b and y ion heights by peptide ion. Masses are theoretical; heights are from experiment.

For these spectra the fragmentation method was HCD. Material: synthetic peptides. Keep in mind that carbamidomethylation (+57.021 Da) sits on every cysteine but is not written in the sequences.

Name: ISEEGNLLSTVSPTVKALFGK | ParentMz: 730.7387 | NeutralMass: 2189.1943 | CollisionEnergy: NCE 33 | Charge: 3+
# Ion m/z	height	assignment
147.11	14	y1
201.12	64	b2
204.13	23	y2
268.17	5	y5 2+
330.17	23	b3
351.20	27	y3
459.21	8	b4
464.29	10	y4
480.80	29	y9 2+
516.23	5	b5
524.31	33	y10 2+
535.32	24	y5
573.85	5	y11 2+
624.37	11	y12 2+
630.27	28	b6
663.42	23	y6
667.89	47	y13 2+
724.43	36	y14 2+
743.36	18	b7
762.49	9	y7
780.97	13	y15 2+
828.45	7	b16 2+
856.44	6	b8
863.53	7	y8
866.50	26	y17 2+
931.03	15	y18 2+
960.59	72	y9
995.55	19	y19 2+
1039.06	31	y20 2+
1047.62	100	y10
1146.69	30	y11
1247.74	24	y12
1334.77	64	y13
1447.85	27	y14
END

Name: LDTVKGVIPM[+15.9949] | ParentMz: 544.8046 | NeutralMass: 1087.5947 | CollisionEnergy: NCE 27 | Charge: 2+
# Ion m/z	height	assignment
166.05	8	y1
229.12	3	b2
263.11	100	y2
330.17	3	b3
376.19	3	y3
413.76	1	b8 2+
429.23	2	b4
462.28	1	b9 2+
557.33	2	b5
614.35	2	b6
660.37	3	y6
713.42	12	b7
759.44	1	y7
826.50	48	b8
860.49	4	y8
975.52	2	y9
END

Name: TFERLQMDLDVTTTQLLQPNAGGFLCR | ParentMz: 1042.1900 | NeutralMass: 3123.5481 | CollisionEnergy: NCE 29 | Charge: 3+
# Ion m/z	height	assignment
175.12	11	y1
496.24	10	y9 2+
625.30	12	b10 2+
652.32	6	y5
709.35	8	y6
775.41	4	b6
780.38	7	y7
890.43	5	b15 2+
946.97	12	b16 2+
991.48	100	y9
1021.48	9	b8
1119.54	22	y10
1134.56	9	b9
1232.62	17	y11
1249.59	12	b10
1345.70	7	y12
1348.66	14	b11
1449.70	9	b12
1651.80	7	b14
END

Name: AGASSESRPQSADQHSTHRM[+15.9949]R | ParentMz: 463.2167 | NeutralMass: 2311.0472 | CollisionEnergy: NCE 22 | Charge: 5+
# Ion m/z	height	assignment
129.07	60	b2
200.10	23	b3
287.14	9	b4
356.84	15	y8 3+
374.17	2	b5
402.20	7	y6 2+
470.73	6	y7 2+
522.91	4	y13 3+
529.75	39	b11 2+
534.76	8	y8 2+
574.94	24	y14 3+
592.27	4	y9 2+
603.96	77	y15 3+
622.78	9	b13 2+
646.97	100	y16 3+
671.31	6	y11 2+
675.98	94	y17 3+
704.99	84	y18 3+
783.86	4	y13 2+
END

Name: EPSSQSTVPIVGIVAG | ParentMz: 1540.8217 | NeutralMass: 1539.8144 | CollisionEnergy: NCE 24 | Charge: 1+
# Ion m/z	height	assignment
616.26	2	b6
717.30	3	b7
725.46	100	y8
816.37	46	b8
824.52	5	y9
925.57	2	y10
1012.60	2	y11
1026.51	11	b10
1125.58	23	b11
1182.60	3	b12
1295.68	20	b13
1394.75	21	b14
1465.79	15	b15
END